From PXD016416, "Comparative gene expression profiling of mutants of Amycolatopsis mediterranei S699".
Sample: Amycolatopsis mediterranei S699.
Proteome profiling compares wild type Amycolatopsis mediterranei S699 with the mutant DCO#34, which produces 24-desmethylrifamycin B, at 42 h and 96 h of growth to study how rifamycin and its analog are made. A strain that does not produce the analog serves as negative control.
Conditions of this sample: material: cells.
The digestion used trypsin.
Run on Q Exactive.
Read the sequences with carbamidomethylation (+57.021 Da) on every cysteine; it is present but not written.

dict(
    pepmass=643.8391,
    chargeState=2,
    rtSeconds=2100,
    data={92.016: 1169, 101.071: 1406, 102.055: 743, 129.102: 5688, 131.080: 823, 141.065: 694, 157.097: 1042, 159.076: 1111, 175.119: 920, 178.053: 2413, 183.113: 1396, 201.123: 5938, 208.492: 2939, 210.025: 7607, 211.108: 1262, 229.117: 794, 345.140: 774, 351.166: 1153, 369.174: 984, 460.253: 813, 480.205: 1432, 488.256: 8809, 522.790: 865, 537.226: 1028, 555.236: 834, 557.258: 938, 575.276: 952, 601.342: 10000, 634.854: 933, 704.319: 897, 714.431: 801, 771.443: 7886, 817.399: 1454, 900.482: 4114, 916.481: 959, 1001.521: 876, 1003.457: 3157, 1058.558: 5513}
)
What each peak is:
- y1 +R, 175.119
- y5, 488.256
- y6 +L, 601.342
- y7 +I, 714.431
- y8 +G, 771.443
- y9 +E, 900.482
- y10 +T, 1001.521
- y11 +G, 1058.558
- b2 +EV, 229.117
- b2-H2O, 211.108
- b4-H2O, 369.174
- b6-H2O, 555.236
- a1, 102.055
- a2, 201.123
- internal-GT-CO, 131.080
- internal-GT-H2O, 141.065
- internal-GT, 159.076
- internal-GTEG, 345.140
- imm(Q), 101.071
Hits:
1) EVGTEGILGGQAR (0.99)
Chemical formula: C53H91N17O20 | Bond coverage: 8 of 12 | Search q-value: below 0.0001 | Protein match: Circadian input-output histidine kinase CikA (RAM_34820, A0A9R0P368) | Protein's organism: Amycolatopsis mediterranei | Order not fixed by the main ion series: E1-V2, G9-A12
Apparently also in the isolation window: GVQGEIEDVEGR [z=2] - b2 157.097, y4 460.253, y5 575.276, y6 704.319, y7 817.399